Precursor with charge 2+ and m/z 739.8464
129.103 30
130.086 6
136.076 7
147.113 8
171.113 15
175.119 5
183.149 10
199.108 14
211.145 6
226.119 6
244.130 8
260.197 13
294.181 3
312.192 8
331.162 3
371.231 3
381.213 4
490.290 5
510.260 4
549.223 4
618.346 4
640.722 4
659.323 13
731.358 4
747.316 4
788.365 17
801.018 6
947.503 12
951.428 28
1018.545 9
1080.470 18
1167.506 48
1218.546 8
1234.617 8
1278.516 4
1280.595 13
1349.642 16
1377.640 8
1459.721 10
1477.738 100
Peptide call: TPLSEYENQNQR, probability 0.99
PTMs: none
Theoretical neutral mass: 1477.6797 Da
Matched intensity: 45%
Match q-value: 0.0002
From protein: Protein transport protein Sec13, putative (Tb10.61.2630, Q388I4)
Taxon: Trypanosoma brucei
Neutral mass: 1477.678 Da
Order not shown by the fragments: N8-Q11
Annotation: immonium Y 136.08; a2 171.11; y1 175.12; int. PL-28 183.15; b2 199.11; int. PL 211.15; b3-18 294.18; b3 312.19; b4-18 381.21; b5-18 510.26; y5 659.32; y6 788.37; y7 951.43; y8 1080.47; y9 1167.51; y10 1280.60; y11 1377.64

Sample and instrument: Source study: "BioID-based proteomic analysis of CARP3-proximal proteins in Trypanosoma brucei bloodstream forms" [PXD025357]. organism=Trypanosoma brucei. Digestion of the proteins employed trypsin. Instrument of acquisition: Q Exactive. Peaks come from MaxQuant's processed lists, in which most multiply charged fragments are given as 1+.